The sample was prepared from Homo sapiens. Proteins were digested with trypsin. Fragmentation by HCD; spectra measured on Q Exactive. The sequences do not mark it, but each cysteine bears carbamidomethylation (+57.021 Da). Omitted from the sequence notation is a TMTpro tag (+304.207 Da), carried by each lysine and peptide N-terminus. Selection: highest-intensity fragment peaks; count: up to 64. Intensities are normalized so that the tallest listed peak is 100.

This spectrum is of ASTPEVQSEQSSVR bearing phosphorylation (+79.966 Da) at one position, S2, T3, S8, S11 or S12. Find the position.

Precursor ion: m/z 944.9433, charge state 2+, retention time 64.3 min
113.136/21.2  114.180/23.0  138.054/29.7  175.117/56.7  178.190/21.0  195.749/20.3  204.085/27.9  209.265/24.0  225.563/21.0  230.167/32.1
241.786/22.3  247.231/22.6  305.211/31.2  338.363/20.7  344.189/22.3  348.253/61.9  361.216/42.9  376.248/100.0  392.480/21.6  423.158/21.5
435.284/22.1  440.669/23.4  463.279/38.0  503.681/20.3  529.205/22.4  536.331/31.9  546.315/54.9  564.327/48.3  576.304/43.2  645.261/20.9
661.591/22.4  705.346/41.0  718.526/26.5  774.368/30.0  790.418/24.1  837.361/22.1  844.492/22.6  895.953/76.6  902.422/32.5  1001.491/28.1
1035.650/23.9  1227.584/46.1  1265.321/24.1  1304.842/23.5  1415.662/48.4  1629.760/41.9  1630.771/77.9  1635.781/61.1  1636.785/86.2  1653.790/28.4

site: S8 | peptide: ASTPEVQS(ph)EQSSVR. The evidence from y5 at 576.304 and y6 at 705.346 fits S8 and not S11. There is a fit between y3 at 361.216, y5 at 576.304 and y6 at 705.346 and S8, and none between y3 at 361.216, y5 at 576.304 and y6 at 705.346 and S12. Take b3 at 564.327 and b5 at 790.418: this evidence fits S8 and not T3.

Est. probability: 95%
Peak annotations: [(175.117, "y1 +R"), (361.216, "y3 +SV"), (576.304, "y5 +QS"), (705.346, "y6 +E"), (376.248, "b1 +A"), (463.279, "b2 +S"), (564.327, "b3 +T"), (790.418, "b5 +PE"), (344.189, "y3-NH3"), (774.368, "y7-H3PO4"), (902.422, "y8-H3PO4"), (1001.491, "y9-H3PO4"), (1227.584, "y11-H3PO4"), (1415.662, "y13-H3PO4"), (546.315, "b3-H2O"), (348.253, "a1"), (435.284, "a2"), (536.331, "a3"), (895.953, "parent-H3PO4(2+)"), (305.211, "intact tag")]